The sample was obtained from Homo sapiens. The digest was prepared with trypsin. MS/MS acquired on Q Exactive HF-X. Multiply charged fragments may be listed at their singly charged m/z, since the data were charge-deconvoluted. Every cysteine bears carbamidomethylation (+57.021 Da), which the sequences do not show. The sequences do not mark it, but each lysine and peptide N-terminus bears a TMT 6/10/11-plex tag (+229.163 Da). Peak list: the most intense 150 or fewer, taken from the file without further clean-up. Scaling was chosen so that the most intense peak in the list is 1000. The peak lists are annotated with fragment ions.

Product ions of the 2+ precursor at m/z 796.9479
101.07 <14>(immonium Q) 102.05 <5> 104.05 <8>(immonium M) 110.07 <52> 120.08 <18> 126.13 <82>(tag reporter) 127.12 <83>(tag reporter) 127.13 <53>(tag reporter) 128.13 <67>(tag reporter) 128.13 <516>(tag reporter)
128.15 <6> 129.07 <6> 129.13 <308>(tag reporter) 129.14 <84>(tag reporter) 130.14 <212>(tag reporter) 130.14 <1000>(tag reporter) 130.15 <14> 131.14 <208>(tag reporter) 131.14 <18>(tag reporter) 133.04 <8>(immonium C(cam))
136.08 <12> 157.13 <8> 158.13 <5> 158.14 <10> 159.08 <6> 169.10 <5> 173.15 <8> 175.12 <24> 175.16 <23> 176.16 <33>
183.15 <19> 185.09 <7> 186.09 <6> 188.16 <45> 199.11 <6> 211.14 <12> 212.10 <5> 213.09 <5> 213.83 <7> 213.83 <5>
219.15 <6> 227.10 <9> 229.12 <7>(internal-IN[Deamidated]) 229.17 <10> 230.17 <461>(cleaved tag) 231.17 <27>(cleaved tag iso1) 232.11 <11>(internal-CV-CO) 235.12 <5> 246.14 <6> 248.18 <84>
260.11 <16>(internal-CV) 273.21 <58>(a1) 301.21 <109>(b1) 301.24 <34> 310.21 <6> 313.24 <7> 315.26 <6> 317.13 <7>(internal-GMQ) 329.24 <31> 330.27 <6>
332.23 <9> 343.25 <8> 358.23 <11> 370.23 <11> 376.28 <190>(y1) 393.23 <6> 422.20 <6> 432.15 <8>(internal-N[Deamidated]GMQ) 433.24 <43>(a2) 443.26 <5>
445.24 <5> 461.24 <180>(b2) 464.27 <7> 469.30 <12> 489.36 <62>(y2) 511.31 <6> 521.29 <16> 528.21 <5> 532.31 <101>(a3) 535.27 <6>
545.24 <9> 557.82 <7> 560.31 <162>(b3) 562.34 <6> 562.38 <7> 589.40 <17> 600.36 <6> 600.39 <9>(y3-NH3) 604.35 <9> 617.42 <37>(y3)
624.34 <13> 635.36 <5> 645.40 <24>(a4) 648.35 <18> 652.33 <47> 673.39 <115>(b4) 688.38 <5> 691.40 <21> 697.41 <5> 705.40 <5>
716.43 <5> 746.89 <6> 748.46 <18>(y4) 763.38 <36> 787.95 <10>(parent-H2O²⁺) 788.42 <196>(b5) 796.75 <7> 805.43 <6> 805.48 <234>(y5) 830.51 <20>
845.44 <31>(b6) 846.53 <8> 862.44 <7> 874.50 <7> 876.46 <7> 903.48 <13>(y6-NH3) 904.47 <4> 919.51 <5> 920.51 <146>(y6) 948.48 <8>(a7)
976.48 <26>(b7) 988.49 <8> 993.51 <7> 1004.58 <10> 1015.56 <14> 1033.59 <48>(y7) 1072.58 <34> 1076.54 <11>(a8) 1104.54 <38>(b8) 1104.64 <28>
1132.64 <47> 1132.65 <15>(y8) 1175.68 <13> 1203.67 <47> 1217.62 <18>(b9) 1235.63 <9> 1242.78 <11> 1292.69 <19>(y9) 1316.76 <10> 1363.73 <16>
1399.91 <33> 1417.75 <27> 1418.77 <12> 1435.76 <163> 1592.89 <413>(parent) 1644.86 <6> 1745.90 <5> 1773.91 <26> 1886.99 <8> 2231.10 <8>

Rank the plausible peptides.
ACVIN[Deamidated]GMQLK (secure, 99%)

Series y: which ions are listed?
y1, y2, y3, y4, y5, y6, y7, y8 and y9.

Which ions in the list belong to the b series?
b1, b2, b3, b4, b5, b6, b7, b8 and b9.